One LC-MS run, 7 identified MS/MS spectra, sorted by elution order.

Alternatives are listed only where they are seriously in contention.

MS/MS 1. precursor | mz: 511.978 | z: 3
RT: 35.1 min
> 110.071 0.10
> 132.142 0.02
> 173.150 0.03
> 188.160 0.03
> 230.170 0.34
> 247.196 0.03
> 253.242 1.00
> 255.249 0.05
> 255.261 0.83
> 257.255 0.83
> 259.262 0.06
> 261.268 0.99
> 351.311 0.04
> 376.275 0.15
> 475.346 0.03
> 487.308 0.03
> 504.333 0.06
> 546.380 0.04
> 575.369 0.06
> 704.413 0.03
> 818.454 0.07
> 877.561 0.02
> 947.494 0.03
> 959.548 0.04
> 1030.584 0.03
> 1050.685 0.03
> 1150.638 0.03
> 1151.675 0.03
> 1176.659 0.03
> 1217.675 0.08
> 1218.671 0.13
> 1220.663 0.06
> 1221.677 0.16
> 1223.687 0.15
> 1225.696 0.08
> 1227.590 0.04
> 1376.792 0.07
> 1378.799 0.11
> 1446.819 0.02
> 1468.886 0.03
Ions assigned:
y1 376.275
y2 504.333
y3 575.369
y4 704.413
y5 818.454
y6 947.494
b4 959.548
b5 1030.584
y2-NH3 487.308
intact tag 230.170
Leading candidate: [+229.1629]-K[+229.1629]ENEAQK[+229.1629]
ID confidence: 0.90
PTMs: a TMT 6/10/11-plex tag on the N-terminus, a TMT 6/10/11-plex tag on K1 and a TMT 6/10/11-plex tag on K7

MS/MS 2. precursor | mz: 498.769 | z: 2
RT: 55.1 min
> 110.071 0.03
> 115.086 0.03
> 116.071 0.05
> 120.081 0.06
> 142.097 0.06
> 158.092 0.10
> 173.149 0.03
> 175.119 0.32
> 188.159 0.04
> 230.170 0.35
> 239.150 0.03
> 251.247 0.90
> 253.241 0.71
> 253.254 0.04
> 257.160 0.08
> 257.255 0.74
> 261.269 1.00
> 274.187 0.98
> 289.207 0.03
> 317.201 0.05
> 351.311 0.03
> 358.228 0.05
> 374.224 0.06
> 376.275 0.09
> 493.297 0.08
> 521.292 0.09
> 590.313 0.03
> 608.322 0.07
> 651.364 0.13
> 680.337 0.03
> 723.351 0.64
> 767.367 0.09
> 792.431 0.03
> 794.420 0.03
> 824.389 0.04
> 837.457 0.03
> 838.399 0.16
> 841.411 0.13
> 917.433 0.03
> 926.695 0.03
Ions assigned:
y1 175.119
y2 274.187
y6 680.337
b1 317.201
b2 374.224
b3 521.292
b4 608.322
b5 723.351
y1-NH3 158.092
y2-NH3 257.160
b4-H2O 590.313
a1 289.207
a3 493.297
immonium F 120.081
intact tag 230.170
Leading candidate: [+229.1629]-SGFSDVR
ID confidence: 0.98
PTMs: a TMT 6/10/11-plex tag on the N-terminus
From protein: aspartate transaminase (MGAL_10B042773, A0A8B6GLQ5)

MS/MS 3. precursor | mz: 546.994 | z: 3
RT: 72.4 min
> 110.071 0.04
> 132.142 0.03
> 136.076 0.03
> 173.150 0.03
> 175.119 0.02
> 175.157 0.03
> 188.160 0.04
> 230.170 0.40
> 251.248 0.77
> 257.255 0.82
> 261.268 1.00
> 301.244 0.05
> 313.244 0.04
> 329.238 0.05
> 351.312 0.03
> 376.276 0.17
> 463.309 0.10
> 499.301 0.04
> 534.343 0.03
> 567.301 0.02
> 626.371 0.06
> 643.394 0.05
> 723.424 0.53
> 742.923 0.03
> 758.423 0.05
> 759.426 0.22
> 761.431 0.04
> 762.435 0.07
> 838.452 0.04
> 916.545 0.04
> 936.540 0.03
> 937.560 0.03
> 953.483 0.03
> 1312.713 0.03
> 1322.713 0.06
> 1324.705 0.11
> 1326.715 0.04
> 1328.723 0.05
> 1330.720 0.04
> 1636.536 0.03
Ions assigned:
y1 376.276
y2 463.309
y3 626.371
y4 723.424
y5 838.452
y6 953.483
b1 329.238
b4 916.545
a1 301.244
immonium Y 136.076
intact tag 230.170
Leading candidate: [+229.1629]-VK[+229.1629]DDPYSK[+229.1629]
ID confidence: 0.99
PTMs: a TMT 6/10/11-plex tag on the N-terminus, a TMT 6/10/11-plex tag on K2 and a TMT 6/10/11-plex tag on K8
From protein: Uncharacterized protein (MGAL_10B062647, A0A8B6H3C7)

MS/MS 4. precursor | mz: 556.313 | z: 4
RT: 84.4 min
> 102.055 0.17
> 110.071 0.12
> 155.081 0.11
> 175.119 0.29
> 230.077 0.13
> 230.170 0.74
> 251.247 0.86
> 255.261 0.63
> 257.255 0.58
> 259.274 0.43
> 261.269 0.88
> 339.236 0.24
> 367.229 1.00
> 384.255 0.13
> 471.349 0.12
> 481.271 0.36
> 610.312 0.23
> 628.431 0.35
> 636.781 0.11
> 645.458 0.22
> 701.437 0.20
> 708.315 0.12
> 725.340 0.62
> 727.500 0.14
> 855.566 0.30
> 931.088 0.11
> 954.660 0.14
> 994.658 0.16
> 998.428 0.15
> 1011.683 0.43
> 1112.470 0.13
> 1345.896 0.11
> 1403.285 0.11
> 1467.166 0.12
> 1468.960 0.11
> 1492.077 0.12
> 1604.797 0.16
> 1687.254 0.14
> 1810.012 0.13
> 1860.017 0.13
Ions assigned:
y1 175.119
y3 645.458
y6 954.660
y7 1011.683
b1 367.229
b2 481.271
b3 610.312
b4 725.340
b7 998.428
b8 1112.470
y3-NH3 628.431
y4-NH3 727.500
y7-NH3 994.658
b4-NH3 708.315
a1 339.236
int GP 155.081
int DN 230.077
int LK[+229.1629] 471.349
immonium E 102.055
immonium H 110.071
intact tag 230.170
Leading candidate: [+229.1629]-HNEDTGDNVGPLVLK[+229.1629]R
ID confidence: 0.99
PTMs: a TMT 6/10/11-plex tag on the N-terminus and a TMT 6/10/11-plex tag on K15
From protein: Iron-binding zinc finger CDGSH type domain-containing protein (MGAL_10B014456, A0A8B6HPM6)

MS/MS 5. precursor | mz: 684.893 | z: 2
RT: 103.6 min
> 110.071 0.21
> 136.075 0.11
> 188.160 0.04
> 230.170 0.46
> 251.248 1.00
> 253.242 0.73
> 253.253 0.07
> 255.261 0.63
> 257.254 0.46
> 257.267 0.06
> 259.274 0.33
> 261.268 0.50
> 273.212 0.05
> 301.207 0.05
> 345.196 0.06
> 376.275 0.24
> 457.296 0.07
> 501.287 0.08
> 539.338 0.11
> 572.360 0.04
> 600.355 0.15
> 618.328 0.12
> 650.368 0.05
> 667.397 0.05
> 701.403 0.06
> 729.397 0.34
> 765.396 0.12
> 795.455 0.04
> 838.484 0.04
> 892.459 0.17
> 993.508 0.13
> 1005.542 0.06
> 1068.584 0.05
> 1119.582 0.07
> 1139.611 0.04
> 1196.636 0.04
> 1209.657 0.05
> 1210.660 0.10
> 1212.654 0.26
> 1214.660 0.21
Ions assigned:
y1 376.275
y5 838.484
y7 1068.584
b1 301.207
b4 618.328
b5 765.396
b7 993.508
a1 273.212
intact tag 230.170
Leading candidate: [+229.1629]-ATESFIDK[+229.1629]
ID confidence: 0.90
PTMs: a TMT 6/10/11-plex tag on the N-terminus and a TMT 6/10/11-plex tag on K8
From protein: Major vault protein (MGAL_10B032723, A0A8B6C603)

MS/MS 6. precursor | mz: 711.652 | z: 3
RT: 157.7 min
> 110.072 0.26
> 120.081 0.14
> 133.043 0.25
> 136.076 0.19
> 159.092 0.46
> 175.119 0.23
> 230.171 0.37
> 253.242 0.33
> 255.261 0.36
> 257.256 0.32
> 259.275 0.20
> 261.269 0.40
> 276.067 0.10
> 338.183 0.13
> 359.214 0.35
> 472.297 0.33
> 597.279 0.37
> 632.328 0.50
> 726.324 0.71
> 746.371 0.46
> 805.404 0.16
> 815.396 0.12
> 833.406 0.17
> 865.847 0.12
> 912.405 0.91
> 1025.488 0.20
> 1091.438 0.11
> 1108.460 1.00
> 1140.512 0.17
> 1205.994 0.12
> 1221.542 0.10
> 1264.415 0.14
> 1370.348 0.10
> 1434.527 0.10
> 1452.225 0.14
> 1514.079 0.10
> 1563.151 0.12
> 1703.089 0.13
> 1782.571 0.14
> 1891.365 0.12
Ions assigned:
y1 175.119
y2 338.183
y4 597.279
y5 726.324
y6 912.405
y7 1025.488
y8 1140.512
b1 359.214
b2 472.297
b3 632.328
b4 746.371
b5 833.406
b7 1108.460
b8 1221.542
b5-H2O 815.396
b7-NH3 1091.438
a5 805.404
int C[+57.0215]D 276.067
immonium C(cam) 133.043
immonium Y 136.076
immonium W 159.092
intact tag 230.171
Leading candidate: [+229.1629]-ELC[+57.0215]NSC[+57.0215]DLWEQMYR
ID confidence: 0.99
PTMs: a TMT 6/10/11-plex tag on the N-terminus, carbamidomethylation on C3 and carbamidomethylation on C6
From protein: F-box protein 36 (MGAL_10B004627, A0A8B6GJP2)

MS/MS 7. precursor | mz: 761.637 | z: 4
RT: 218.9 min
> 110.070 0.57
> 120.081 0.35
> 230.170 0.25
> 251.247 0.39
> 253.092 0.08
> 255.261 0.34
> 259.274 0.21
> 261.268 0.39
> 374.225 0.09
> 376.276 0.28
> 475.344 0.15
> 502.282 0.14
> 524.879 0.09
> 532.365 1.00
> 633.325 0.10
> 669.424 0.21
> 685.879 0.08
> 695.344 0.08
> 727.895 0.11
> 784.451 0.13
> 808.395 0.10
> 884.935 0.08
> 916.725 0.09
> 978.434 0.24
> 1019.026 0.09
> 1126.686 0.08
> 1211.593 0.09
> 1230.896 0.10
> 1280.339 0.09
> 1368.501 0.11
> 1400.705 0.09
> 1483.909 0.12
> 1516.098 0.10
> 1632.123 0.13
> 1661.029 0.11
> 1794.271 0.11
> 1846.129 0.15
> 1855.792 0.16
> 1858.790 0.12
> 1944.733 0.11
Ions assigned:
y1 376.276
y2 475.344
y3 532.365
y4 669.424
y5 784.451
b2 374.225
b3 502.282
b4 633.325
b7 978.434
int DH 253.092
immonium H 110.070
immonium F 120.081
intact tag 230.170
Leading candidate: [+229.1629]-SGQMTEDEVFREFLDVFDHGVK[+229.1629]
ID confidence: 0.90
PTMs: a TMT 6/10/11-plex tag on the N-terminus and a TMT 6/10/11-plex tag on K22
From protein: EF-hand domain-containing protein (MGAL_10B017415, A0A8B6ELY9)

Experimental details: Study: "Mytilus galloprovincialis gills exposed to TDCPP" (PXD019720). The origin of the sample is Mytilus galloprovincialis. Sample conditions: run type: fraction series; material: gills; mixed conditions: control, solvent control (acetone) and TDCPP 10 µg/L at 7 and 28 days; extract: high pH reversed-phase peptide fraction; fraction: fraction 4. The protease here was trypsin. Instrument used: LTQ Orbitrap Elite.